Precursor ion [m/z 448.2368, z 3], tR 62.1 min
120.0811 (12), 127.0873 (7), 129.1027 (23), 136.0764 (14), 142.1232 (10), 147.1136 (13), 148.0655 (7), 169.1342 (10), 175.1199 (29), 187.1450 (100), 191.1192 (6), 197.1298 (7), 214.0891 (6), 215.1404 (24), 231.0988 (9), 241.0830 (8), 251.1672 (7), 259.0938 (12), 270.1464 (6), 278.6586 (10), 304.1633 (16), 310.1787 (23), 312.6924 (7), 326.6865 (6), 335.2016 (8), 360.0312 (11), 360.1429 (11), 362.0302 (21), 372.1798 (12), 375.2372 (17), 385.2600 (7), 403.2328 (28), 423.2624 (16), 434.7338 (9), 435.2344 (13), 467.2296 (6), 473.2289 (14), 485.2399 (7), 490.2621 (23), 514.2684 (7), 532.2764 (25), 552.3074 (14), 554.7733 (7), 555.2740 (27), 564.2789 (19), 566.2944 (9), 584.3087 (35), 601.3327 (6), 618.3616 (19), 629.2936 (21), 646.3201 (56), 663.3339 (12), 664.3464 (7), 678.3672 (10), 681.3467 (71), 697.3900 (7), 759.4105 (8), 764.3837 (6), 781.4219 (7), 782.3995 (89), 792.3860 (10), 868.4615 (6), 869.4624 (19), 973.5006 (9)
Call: GPSKDVINEVER
Chance of being right: 0.99
Modified residues: none
Formula: C56H95N17O21
Monoisotopic mass: 1341.6888 Da
Precursor mass error: -0.2 ppm
Backbone bonds with an ion: 8 of 11
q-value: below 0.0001
Protein: T-complex protein 1 subunit gamma (cct-3, Q9N4J8)
Location: 380-391
Precursor neutral mass: 1341.689 Da
Order taken from the database: G1-K4
Fragment matches: 646.3201 = y5 | 584.3087 = b6 | 175.1199 = y1 | 403.2328 = y3 | 532.2764 = y4 | 629.2936 = y5-NH3 | 304.1633 = y2 | 973.5006 = y8 | 566.2944 = b6-H2O | 759.4105 = y6 | 514.2684 = y4-H2O | 697.3900 = b7 | 485.2399 = b5 | 127.0873 = a2 | 467.2296 = b5-H2O
Probably co-isolated: TIEESYKDSLR/3 at m/z 447.56, with 215.1404 = b2 | 375.2372 = y3 | 473.2289 = b4 | 490.2621 = y4 | 618.3616 = y5 | 781.4219 = y6 | 868.4615 = y7

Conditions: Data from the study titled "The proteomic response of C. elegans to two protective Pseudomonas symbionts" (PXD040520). Sample organism: Caenorhabditis elegans. The study asks how two protective Pseudomonas isolates from the natural C. elegans microbiota change the host proteome. Wild-type worms were raised on peptone-free medium plates with lawns of P. lurida MYb11, P. fluorescens MYb115 or the control E. coli OP50, and were harvested as young adults, with four biological replicates per diet. Recorded for this sample: material: whole body; genotype: wild type; treatment: Pseudomonas lurida MYb11; time: 12 h post L4 (young adult); medium: peptone-free medium plates. The enzyme used for digestion was trypsin. Instrument: Orbitrap Fusion Lumos; fragmentation: HCD.